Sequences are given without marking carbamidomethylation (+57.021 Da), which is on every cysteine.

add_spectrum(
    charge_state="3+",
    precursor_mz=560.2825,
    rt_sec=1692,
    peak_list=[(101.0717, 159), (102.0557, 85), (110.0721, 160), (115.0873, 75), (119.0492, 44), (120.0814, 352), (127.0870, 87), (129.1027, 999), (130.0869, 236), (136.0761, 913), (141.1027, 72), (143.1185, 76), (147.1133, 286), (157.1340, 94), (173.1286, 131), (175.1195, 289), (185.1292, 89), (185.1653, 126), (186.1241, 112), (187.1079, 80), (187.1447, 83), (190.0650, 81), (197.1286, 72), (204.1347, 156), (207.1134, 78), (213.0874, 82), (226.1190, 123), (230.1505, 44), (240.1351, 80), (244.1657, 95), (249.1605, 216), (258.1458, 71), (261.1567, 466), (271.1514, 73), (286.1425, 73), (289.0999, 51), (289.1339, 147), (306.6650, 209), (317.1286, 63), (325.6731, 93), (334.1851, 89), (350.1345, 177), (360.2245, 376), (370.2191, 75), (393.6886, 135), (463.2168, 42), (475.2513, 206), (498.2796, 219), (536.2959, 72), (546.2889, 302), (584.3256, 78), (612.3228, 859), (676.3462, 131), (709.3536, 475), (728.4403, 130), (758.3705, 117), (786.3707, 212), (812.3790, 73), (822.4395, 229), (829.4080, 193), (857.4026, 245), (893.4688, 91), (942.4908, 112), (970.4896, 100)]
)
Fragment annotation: y1 +K at 147.1133, y2 +G at 204.1347, y3 +G at 261.1567, y4 +V at 360.2245, y5 +D at 475.2513, y6 +A at 546.2889, y7 +Y at 709.3536, y8 +L at 822.4395, y9 +A at 893.4688, b3++ +[Carbamyl]-NRV at 207.1134, b6 +QNM at 786.3707, b6++ at 393.6886, b7 +A at 857.4026, b8 +L at 970.4896, y1-H2O at 129.1027, y1-NH3 at 130.0869, y2-H2O at 186.1241, y2-NH3 at 187.1079, a6 at 758.3705, a7 at 829.4080, a8 at 942.4908, internal-ADV at 286.1425, internal-NMA at 317.1286, internal-YAD at 350.1345, internal-LYAD at 463.2168, internal-RVQN at 498.2796, Q immonium at 101.0717, Y immonium at 136.0761
Assignment: [Carbamyl]-NRVQNMALYADVGGK
ID confidence: high, 99%
Mods: carbamylation on the N-terminus; Elemental formula: C70H115N23O23S; Calculated mass: 1677.8257 Da; Bonds covered: 10 of 14; Protein match: Translocon-associated protein subunit delta (SSR4, P51571); Position in protein: 59-73

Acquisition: Sample: Homo sapiens. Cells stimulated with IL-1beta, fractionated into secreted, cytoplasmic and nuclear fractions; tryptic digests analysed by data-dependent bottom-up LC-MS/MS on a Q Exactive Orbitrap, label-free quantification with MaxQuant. Protein digestion was performed with trypsin. Fragmentation: HCD.